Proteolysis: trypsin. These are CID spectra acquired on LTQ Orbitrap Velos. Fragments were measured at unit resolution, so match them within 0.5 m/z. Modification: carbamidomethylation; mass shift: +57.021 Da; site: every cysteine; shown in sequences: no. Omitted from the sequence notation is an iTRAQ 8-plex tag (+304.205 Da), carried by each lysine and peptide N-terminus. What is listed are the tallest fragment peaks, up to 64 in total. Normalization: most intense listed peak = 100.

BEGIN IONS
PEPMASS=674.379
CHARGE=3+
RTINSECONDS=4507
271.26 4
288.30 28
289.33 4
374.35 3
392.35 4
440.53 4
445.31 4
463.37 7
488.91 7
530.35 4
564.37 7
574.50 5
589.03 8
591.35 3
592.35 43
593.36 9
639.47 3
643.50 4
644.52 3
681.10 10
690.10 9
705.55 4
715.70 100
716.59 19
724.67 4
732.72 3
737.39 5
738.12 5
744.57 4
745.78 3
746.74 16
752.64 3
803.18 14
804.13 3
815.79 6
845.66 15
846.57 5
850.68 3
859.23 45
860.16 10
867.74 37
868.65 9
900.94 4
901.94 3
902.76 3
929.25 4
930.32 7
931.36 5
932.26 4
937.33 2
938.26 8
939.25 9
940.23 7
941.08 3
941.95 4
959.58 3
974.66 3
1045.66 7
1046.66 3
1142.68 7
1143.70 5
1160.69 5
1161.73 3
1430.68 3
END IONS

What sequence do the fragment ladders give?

The 3+ precursor ion, m/z 674.379, has neutral mass 2020.115 Da.

y ions: C-terminus first, starting mass water plus a proton (19.018):
y2 288.30: +269.28 = a gap consistent with L/I + R
y4 530.35: +242.05 = a gap consistent with E + L/I, or N + Q
y5 643.50: +113.15 = L/I
y6 744.57: +101.07 = T
y7 845.66: +101.09 = T
y8 974.66: +129.00 = E
y9 1045.66: +71.00 = A
y10 1160.69: +115.03 = D
The gap from the last y ion to the whole peptide (MH+) is 860.43, which corresponds to a gap (residues unknown)

b series | from N-terminus | start H+ (1.007):
b1 392.35: +391.34 = S with the terminal +304.21
b2 463.37: +71.02 = A
b3 592.35: +128.98 = E
b4 705.55: +113.20 = L/I

The complement of y 1160.69 lies 155.89 from b 705.55: R

So far the sequence reads SAELRDAETTL(242.05 Da)(269.28 Da), with masses in place of the unread parts. Each L may be isoleucine.

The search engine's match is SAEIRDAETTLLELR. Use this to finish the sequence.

The gap of 242.05 is LE, calculated 242.127.
The gap of 269.28 is LR, calculated 269.185.
Total: 2020.111 Da calculated, 2020.115 Da from the precursor.

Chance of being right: 0.99
Ions assigned:
271.26 → y_2-NH3
288.30 → y_2
392.35 → b_1
445.31 → b_2-H2O
463.37 → b_2
488.91 → b_6++
530.35 → y_4
564.37 → a_3
589.03 → b_8++
592.35 → b_3
593.36 → b_3 13C
639.47 → b_9++
643.50 → y_5
681.10 → b_10-H2O++
690.10 → b_10++
705.55 → b_4
715.70 → y_12++
744.57 → y_6
746.74 → b_11++
803.18 → b_12++
845.66 → y_7
846.57 → y_7 13C
867.74 → b_13++
959.58 → b_6-NH3
974.66 → y_8
1045.66 → y_9
1046.66 → y_9 13C
1142.68 → y_10-H2O
1160.69 → y_10
1161.73 → y_10 13C